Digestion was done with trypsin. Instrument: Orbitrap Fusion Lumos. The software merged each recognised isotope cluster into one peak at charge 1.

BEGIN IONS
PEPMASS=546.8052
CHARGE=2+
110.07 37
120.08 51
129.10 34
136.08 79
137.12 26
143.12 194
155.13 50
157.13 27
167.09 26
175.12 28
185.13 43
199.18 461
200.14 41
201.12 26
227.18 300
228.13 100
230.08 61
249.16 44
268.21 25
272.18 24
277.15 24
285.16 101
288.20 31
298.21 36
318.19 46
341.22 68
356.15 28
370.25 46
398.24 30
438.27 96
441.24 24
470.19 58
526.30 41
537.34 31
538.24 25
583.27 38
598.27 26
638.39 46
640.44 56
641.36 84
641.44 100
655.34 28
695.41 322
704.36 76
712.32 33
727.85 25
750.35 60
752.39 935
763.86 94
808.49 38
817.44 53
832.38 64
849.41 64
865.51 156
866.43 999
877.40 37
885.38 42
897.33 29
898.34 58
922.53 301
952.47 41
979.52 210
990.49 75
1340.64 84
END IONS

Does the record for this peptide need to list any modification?
Yes, it is modified: a heavy SILAC label on K9.

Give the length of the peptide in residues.
9 residues long.

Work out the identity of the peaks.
{"866.43": "y7", "752.39": "y6", "199.18": "a2", "227.18": "b2", "979.52": "y8", "228.13": "internal LN", "438.27": "b4", "341.22": "b3", "849.41": "y7-NH3", "470.19": "internal NPEE", "155.13": "y1", "526.30": "y4", "200.14": "internal LN-CO", "356.15": "internal PEE", "655.34": "y5", "137.12": "y1-H2O", "598.27": "internal PEEIE"}

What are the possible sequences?
ILNPEEIEK[Label:13C(6)15N(2)]
How sure: 98%

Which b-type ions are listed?
b2, b3 and b4.

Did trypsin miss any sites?
Missed sites: 0.

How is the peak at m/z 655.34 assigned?
Assignment for m/z 655.34: y5, i.e. the last 5 residues (EEIEK), charge 1+.

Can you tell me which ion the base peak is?
m/z 866.43 corresponds to y7, i.e. the last 7 residues (NPEEIEK), charge 1+.